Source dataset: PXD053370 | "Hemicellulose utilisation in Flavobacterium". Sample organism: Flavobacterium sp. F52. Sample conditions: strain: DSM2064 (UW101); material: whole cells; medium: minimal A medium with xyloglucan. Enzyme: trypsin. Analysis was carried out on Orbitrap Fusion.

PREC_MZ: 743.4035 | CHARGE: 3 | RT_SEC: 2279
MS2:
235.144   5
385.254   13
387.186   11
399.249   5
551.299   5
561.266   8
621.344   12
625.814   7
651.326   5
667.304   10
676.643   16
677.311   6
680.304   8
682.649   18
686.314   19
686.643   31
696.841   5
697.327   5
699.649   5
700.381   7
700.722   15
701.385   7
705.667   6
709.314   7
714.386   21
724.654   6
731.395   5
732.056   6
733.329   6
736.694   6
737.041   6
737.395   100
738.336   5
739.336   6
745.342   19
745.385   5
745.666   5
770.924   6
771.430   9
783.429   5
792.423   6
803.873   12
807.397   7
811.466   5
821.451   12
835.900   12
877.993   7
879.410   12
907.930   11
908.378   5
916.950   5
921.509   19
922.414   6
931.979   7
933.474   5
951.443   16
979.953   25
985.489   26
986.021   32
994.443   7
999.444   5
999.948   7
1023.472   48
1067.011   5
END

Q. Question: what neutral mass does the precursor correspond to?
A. M = (m/z − 1.00728) × 3 = 2227.189 Da.

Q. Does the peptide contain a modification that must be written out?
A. No, nothing to report.

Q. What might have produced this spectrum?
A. EKESLTLWITDDANKVPIR, 0.99

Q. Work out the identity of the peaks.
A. 385.254 = y3; 387.186 = b3; 399.249 = y7(2+); 621.344 = y11(2+); 700.381 = y18(3+); 714.386 = y12(2+); 737.395 = parent-H2O(3+); 770.924 = y13(2+); 771.430 = y13(2+) iso1; 783.429 = b7-H2O; 821.451 = y14(2+); 877.993 = y15(2+); 921.509 = y16(2+); 986.021 = y17(2+)